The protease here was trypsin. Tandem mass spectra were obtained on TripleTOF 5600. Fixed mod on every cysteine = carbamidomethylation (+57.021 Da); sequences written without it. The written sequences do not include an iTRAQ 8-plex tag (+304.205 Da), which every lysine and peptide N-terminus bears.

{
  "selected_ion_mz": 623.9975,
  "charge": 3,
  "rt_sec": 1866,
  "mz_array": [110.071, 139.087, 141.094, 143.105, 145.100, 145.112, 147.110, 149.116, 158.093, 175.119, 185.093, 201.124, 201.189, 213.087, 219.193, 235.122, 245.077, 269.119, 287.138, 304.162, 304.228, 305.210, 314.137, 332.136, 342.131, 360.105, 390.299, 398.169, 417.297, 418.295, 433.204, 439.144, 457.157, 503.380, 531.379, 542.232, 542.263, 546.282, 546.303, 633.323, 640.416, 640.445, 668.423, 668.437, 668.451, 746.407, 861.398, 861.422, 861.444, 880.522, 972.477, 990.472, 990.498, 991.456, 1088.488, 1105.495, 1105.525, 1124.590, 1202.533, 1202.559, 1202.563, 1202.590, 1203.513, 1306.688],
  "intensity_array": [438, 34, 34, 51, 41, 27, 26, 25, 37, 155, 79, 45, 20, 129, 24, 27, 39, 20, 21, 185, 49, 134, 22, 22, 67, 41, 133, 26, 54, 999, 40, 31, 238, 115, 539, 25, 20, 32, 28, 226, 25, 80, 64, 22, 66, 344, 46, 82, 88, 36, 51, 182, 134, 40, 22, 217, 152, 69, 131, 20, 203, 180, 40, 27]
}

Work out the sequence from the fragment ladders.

Neutral precursor mass: 1868.971 Da, from m/z 623.9975 at charge 3+.

For the y series, read from the C-terminus and start from water plus a proton (19.018):
y1 175.119: +156.101 = R
y2 304.162: +129.043 = E
y3 433.204: +129.042 = E
y4 546.282: +113.078 = L/I
y5 633.323: +87.041 = S
y6 746.407: +113.084 = L/I
y7 861.422: +115.015 = D
y8 990.472: +129.050 = E
y9 1105.495: +115.023 = D
y10 1202.559: +97.064 = P
Delta (MH+ - last y): 667.42 = an unread stretch

Reading the b ions from the N-terminus, with a proton (1.007) as the start:
b1 418.295: +417.288 = L/I with the terminal +304.21
b2 531.379: +113.084 = L/I
b3 668.437: +137.058 = H
b5 880.522: +212.085 = a gap (could be D + P, in either order)
b7 1124.590: +244.068 = a gap (could be D + E, in either order)

Sequence matched: LIHPDEDISLEER (theoretical mass 1868.979 Da). The masses do not tell L from I, so that choice is not read from the ladders.

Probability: 99%
Assigned peaks:
418.295,b1
531.379,b2
110.071,immonium H
746.407,y6
457.157,internal PDED
633.323,y5
1105.495,y9
304.162,y2
990.472,y8
175.119,y1
305.210,tag ion
390.299,a1
213.087,internal PD
503.380,a2
861.422,y7
640.445,a3
185.093,internal PD-CO
1124.590,b7
342.131,internal PDE
972.477,y8-H2O
201.124,internal IS
360.105,internal DED
433.204,y3
245.077,internal DE
158.093,y1-NH3
880.522,b5
546.282,y4
1306.688,b9-H2O
668.437,b3
1088.488,y9-NH3
287.138,y2-NH3
1202.559,y10